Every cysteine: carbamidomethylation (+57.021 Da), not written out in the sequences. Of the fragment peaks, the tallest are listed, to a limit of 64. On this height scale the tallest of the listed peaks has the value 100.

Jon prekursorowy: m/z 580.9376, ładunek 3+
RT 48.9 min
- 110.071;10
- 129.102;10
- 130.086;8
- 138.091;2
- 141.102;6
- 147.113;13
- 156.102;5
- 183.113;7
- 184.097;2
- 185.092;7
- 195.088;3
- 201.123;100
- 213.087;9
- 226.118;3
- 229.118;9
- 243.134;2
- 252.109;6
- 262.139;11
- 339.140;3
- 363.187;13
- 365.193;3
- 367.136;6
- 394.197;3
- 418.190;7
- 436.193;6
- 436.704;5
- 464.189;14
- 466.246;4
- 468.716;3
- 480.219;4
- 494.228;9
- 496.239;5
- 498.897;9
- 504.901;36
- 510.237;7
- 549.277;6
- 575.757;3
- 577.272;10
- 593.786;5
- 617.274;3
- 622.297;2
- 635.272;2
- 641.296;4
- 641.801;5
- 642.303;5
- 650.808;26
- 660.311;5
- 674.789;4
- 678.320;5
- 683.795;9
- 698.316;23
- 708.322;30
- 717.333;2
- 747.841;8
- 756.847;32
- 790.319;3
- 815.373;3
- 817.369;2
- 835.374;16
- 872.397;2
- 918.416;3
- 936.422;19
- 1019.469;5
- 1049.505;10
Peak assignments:
147.113: y1+ +K
262.139: y2+ +D
363.187: y3+ +T
494.228: y4+ +M
641.296: y5+ +F
698.316: y6+ +G
835.374: y7+ +H
418.190: y7++
936.422: y8+ +T
468.716: y8++
1049.505: y9+ +L
593.786: y10++ +H
622.297: y11++ +G
650.808: y12++ +G
708.322: y13++ +D
756.847: y14++ +P
504.901: y14+++
229.118: b2+ +DL
129.102: y1-H2O+
130.086: y1-NH3+
817.369: y7-H2O+
918.416: y8-H2O+
641.801: y12-H2O++
747.841: y14-H2O++
201.123: a2+
185.092: int(PD-CO)
195.088: int(GH)
213.087: int(PD)
252.109: int(GGH)
365.193: int(GGHL)
367.136: int(DGGH)
464.189: int(PDGGH)
577.272: int(PDGGHL)
110.071: Imm-H
642.303: y12-H2O++ M+1
Candidates, best first:
1) DLPDGGHLTHGFMTDK	firm
Modified residues: none
Formula: C75H113N21O25S
Calculated monoisotopic mass: 1739.7937 Da
Cleavages seen: 14 of 15
Protein match: Serine hydroxymethyltransferase, cytosolic (SHMT1, P34896)
Position in protein: 142-157
Protein's organism: Homo sapiens
Measured neutral mass: 1739.791 Da
Stretches of unproven order: D1-L2

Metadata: The specimen is from Homo sapiens. The data were collected using HCD fragmentation.